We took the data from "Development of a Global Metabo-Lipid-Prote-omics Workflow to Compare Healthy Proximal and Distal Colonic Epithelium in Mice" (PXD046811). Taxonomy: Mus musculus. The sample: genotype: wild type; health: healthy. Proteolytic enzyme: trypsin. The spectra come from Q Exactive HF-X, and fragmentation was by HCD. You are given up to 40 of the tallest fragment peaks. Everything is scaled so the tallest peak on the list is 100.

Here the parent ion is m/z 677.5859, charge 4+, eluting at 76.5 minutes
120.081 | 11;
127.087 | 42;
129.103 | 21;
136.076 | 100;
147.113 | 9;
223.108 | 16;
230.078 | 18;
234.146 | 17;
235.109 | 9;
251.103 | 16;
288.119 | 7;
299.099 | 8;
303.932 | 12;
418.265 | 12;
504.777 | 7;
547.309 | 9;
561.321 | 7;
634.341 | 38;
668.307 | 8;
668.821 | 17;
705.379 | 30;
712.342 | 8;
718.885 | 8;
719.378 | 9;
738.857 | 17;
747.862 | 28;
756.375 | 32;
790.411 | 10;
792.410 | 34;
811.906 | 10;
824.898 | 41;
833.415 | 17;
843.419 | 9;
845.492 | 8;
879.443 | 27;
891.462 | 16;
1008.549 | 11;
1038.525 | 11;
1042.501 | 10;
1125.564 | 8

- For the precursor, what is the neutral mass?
  Mass (neutral) 2706.314 Da, computed as (m/z − 1.00728) × 4.

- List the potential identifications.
  YSGELHLVHWNSAK(+43.01)YSSASEAISK
Assignment confidence: strong

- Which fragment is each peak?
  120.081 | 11 n/a;
127.087 | 42 n/a;
129.103 | 21 y1-H2O;
136.076 | 100 Imm-Y;
147.113 | 9 y1;
223.108 | 16 a2;
230.078 | 18 n/a;
234.146 | 17 y2;
235.109 | 9 n/a;
251.103 | 16 b2;
288.119 | 7 ASE internal;
299.099 | 8 n/a;
303.932 | 12 n/a;
418.265 | 12 y4;
504.777 | 7 n/a;
547.309 | 9 y5;
561.321 | 7 n/a;
634.341 | 38 y6;
668.307 | 8 n/a;
668.821 | 17 b11^2;
705.379 | 30 y7;
712.342 | 8 b12^2;
718.885 | 8 n/a;
719.378 | 9 n/a;
738.857 | 17 b13-H2O^2;
747.862 | 28 b13^2;
756.375 | 32 n/a;
790.411 | 10 n/a;
792.410 | 34 y8;
811.906 | 10 n/a;
824.898 | 41 b14-NH3^2;
833.415 | 17 b14^2;
843.419 | 9 n/a;
845.492 | 8 n/a;
879.443 | 27 y9;
891.462 | 16 n/a;
1008.549 | 11 n/a;
1038.525 | 11 n/a;
1042.501 | 10 y10;
1125.564 | 8 n/a

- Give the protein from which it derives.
  Carbonic anhydrase 1 (Ca1, P13634), residues 115 to 138 (shared; other genes: 1).

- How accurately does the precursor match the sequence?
  Theoretical m/z 677.5832; mass error +3.9 ppm.